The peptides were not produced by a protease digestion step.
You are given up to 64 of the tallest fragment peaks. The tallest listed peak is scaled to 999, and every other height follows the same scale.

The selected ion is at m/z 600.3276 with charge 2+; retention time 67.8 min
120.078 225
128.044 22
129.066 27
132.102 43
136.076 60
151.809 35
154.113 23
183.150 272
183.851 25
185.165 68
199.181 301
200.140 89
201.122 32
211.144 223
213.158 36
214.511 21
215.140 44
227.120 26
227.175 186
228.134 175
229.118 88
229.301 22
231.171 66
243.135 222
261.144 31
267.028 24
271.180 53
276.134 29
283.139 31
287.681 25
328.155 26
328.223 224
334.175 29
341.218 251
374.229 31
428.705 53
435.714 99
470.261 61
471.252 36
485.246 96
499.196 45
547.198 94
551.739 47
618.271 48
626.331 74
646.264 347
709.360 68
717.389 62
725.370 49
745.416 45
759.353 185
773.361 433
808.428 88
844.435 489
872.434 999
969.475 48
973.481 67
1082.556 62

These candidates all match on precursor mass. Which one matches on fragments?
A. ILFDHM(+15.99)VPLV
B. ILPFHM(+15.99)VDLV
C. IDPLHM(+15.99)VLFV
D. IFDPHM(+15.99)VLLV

ILFDHM(+15.99)VPLV, choice A. Series b and y, matched ions: 9 for A, 6 for B, 2 for C and 5 for D.

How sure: very high, 99%
Fragment annotation: y2 at 231.171; y3 at 328.223; y8 at 973.481; b2 at 227.175; b5 at 626.331; b6 at 773.361; b7 at 872.434; b8 at 969.475; b8++ at 485.246; y2-H2O at 213.158; a2 at 199.181; a7 at 844.435; internal PL-CO at 183.150; internal PL at 211.144; internal DHM(+15.99)V at 499.196; internal FDHM(+15.99) at 547.198